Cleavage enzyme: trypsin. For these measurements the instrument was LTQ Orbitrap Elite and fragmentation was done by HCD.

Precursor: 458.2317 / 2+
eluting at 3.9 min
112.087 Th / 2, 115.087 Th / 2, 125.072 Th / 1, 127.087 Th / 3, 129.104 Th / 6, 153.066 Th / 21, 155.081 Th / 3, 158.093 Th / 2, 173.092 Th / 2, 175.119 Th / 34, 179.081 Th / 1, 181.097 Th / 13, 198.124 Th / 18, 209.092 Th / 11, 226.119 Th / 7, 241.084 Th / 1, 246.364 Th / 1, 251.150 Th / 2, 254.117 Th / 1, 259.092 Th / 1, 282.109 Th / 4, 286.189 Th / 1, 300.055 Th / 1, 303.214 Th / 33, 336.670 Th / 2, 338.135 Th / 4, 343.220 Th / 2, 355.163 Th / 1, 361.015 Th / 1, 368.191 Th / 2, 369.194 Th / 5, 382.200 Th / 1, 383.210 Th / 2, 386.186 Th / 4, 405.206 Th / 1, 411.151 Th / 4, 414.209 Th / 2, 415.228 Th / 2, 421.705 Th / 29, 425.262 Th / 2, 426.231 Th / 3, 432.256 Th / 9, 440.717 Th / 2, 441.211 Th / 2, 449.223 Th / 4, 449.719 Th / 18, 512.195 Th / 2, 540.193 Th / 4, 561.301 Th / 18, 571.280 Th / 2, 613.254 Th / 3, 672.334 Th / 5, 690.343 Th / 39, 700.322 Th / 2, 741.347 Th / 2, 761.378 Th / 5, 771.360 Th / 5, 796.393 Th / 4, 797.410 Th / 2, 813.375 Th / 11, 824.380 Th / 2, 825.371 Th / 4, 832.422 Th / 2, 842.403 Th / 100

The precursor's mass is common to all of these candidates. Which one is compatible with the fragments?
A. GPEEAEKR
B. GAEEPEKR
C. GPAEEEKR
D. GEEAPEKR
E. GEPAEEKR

C, GPAEEEKR.

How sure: secure, 99%
Ion assignments:
ion	m/z
imm(R-NH3)	112.087
a2	127.087
b2	155.081
y1-NH3	158.093
y1	175.119
a3	198.124
b3	226.119
int(EE-H2O)	241.084
int(EE)	259.092
y2-NH3	286.189
y2	303.214
y5-H2O^2	336.670
b4	355.163
y3-NH3	415.228
y3	432.256
precursor-H2O^2	449.223
precursor-NH3^2	449.719
y4	561.301
b6	613.254
y5-H2O	672.334
y5	690.343
b7	741.347
y6	761.378